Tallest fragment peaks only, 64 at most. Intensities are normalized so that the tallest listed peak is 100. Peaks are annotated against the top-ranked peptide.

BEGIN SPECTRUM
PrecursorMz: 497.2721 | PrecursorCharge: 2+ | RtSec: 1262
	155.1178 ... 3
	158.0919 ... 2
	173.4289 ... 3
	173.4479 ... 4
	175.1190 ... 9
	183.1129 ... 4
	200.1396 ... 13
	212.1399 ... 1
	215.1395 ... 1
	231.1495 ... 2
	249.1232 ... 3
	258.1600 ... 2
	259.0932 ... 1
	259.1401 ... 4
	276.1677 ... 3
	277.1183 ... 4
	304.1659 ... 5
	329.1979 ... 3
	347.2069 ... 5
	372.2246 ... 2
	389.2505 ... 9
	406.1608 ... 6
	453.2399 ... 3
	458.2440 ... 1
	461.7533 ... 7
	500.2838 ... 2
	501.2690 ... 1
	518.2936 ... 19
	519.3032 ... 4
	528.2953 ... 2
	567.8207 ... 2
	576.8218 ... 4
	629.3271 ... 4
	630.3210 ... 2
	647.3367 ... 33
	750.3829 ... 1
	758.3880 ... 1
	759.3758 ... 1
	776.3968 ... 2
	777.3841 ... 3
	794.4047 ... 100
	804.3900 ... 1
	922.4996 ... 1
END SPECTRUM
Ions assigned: y(1) = 175.1190 | y(2) = 276.1677 | y(3) = 389.2505 | y(4) = 518.2936 | y(5) = 647.3367 | y(6) = 794.4047 | y(7) = 922.4996 | y(7)++ = 461.7533 | b(2) = 200.1396 | b(3) = 347.2069 | y(1)-NH3 = 158.0919 | y(2)-NH3 = 259.1401 | y(3)-NH3 = 372.2246 | y(4)-H2O = 500.2838 | y(4)-NH3 = 501.2690 | y(5)-H2O = 629.3271 | y(6)-H2O = 776.3968 | y(6)-NH3 = 777.3841 | y(7)-NH3++ = 453.2399 | b(2)-NH3 = 183.1129 | b(3)-H2O = 329.1979 | b(4)-H2O = 458.2440 | LT internal = 215.1395 | FE-CO internal = 249.1232 | EE internal = 259.0932 | FE internal = 277.1183 | FEE internal = 406.1608
Leading candidate: AKFEELTR
How sure: near certain, 99%
Molecular formula: C44H72N12O14 | Monoisotopic mass: 992.5291 Da | Share of listed intensity explained: 86% | Source protein: Chaperone protein DnaK (dnaK, Q182E8)

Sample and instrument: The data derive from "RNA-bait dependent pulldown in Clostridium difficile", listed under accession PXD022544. The biological source of the sample is Clostridioides difficile 630. The sample: strain: 630; material: cell lysate; extract: RNA-bait pull-down eluate (streptavidin beads). Peptides were generated by digestion with trypsin. Peptides were fragmented with HCD and the spectra were recorded on Orbitrap Fusion.